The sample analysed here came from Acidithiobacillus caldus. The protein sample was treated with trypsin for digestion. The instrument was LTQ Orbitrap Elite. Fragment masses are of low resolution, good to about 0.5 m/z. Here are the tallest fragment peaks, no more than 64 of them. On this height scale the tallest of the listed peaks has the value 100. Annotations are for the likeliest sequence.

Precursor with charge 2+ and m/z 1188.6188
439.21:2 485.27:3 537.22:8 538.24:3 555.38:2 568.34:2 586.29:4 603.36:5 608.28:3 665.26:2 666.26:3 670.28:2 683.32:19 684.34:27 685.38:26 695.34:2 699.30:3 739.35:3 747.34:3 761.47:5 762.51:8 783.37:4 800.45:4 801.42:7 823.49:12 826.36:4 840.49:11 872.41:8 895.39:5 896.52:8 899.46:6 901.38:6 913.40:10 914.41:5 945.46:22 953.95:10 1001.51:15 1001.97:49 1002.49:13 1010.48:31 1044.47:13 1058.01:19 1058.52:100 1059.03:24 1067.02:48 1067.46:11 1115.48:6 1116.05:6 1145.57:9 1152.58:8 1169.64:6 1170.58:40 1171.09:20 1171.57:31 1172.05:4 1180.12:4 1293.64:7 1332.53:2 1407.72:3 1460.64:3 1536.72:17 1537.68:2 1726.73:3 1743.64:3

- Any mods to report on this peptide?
  No modifications to list.

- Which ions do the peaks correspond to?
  [(762.51, "y6"), (899.46, "y7 +H"), (1407.72, "y11"), (1536.72, "y12 +E"), (826.36, "y13++ +D"), (840.49, "b7"), (953.95, "b15++"), (1067.02, "b17++ +LI"), (823.49, "b7-NH3"), (1332.53, "b11-NH3"), (1460.64, "b12-NH3"), (1726.73, "b14-NH3"), (1001.51, "b16-H2O++"), (1010.48, "b16++ or y8-NH3"), (1537.68, "y12 M+1")]

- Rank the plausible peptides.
  QRLIITDEHNEQHEYLIPK
Chance of being right: 0.99